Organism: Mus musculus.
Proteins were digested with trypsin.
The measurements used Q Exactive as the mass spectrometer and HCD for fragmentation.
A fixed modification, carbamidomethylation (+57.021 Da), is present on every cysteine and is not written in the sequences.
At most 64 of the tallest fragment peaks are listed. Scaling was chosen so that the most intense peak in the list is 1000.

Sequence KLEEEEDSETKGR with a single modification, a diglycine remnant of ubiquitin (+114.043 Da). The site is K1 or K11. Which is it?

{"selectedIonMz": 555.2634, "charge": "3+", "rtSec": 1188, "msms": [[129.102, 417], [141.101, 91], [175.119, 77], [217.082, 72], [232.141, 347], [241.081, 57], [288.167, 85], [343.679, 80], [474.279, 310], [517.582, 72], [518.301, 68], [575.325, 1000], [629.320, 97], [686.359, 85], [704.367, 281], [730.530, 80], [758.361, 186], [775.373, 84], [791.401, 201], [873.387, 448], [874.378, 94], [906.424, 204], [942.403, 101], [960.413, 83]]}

Checked against y(3) at 474.279, y(4) at 575.325 and b(7) at 873.387: K11 fits, no fit for K1. The peptide is KLEEEEDSETK(gg)GR; the site is K11.

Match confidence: 0.99
Assigned peaks: [(175.119, "y(1)"), (217.082, "internal SE"), (232.141, "y(2)"), (288.167, "y(4) 2+"), (343.679, "y(5)-H2O 2+"), (474.279, "y(3)"), (575.325, "y(4)"), (629.320, "b(5)"), (686.359, "y(5)-H2O"), (704.367, "y(5)"), (758.361, "b(6)"), (791.401, "y(6)"), (873.387, "b(7)"), (906.424, "y(7)"), (942.403, "b(8)-H2O"), (960.413, "b(8)")]